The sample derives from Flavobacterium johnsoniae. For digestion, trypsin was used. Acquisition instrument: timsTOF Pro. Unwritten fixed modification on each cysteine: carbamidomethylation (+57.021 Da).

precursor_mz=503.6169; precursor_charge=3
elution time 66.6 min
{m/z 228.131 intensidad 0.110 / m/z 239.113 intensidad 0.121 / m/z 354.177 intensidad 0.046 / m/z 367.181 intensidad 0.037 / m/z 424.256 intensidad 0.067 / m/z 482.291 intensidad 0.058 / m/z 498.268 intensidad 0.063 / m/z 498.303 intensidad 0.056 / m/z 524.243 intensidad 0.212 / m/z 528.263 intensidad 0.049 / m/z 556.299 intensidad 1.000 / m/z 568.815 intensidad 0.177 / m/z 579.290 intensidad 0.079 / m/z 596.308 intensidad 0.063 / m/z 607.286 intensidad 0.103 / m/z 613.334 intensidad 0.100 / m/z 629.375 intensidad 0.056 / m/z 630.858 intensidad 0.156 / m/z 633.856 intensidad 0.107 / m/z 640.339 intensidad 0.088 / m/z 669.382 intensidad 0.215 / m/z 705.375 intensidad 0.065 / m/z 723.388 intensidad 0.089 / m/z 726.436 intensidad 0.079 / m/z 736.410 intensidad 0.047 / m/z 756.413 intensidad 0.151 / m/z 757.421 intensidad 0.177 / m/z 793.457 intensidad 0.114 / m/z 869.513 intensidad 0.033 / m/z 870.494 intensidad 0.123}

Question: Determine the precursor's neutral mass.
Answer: Mass (neutral) 1507.829 Da, computed as (m/z − 1.00728) × 3.

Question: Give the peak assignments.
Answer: y4 556.299, y5 669.382, y6 756.413, y12++ 705.375, b2 228.131, b6 640.339, y10-NH3++ 568.815

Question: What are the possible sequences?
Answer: VQQNGLLSLPFHR
Assignment confidence: high, 99%
Alternatives: nothing close

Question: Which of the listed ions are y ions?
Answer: y4, y5, y6 and y12.